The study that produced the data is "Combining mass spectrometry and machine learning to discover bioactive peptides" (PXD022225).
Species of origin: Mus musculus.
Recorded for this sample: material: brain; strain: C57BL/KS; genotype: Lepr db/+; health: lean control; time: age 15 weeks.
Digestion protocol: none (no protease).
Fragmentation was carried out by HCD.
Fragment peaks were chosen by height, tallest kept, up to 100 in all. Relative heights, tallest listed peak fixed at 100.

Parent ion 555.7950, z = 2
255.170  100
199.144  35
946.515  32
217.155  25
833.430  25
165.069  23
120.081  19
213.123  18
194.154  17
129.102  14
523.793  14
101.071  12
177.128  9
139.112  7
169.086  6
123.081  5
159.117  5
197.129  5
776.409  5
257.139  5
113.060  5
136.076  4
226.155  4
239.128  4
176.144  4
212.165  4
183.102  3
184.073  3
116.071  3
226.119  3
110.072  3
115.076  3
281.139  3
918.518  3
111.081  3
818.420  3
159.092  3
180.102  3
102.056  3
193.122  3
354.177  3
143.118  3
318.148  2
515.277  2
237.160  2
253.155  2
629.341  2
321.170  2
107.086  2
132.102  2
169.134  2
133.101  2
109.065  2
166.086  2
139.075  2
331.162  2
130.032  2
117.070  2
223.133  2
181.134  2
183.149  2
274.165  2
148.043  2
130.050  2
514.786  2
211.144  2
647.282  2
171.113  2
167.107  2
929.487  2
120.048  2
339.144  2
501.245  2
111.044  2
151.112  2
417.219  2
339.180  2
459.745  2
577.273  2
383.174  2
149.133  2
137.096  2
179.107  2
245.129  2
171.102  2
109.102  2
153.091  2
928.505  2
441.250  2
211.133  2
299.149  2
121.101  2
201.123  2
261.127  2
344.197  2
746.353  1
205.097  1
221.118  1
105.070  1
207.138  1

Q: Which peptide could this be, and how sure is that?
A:
1. KPQQFFGLM[Oxidation]-[Amidated]	99%

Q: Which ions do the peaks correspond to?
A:
  946.515 b8
  833.430 b7
  165.069 y1
  120.081 imm. F
  523.793 p-CH4SO 2+
  101.071 imm. Q
  776.409 b6
  226.155 b2
  918.518 a8
  354.177 internal PQQ
  629.341 b5
  929.487 b8-NH3
  501.245 internal PQQF
  417.219 b7 2+
  928.505 b8-H2O

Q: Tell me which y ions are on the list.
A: y1.

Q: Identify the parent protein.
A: Protachykinin-1 (Tac1, P41539), residues 60 to 68.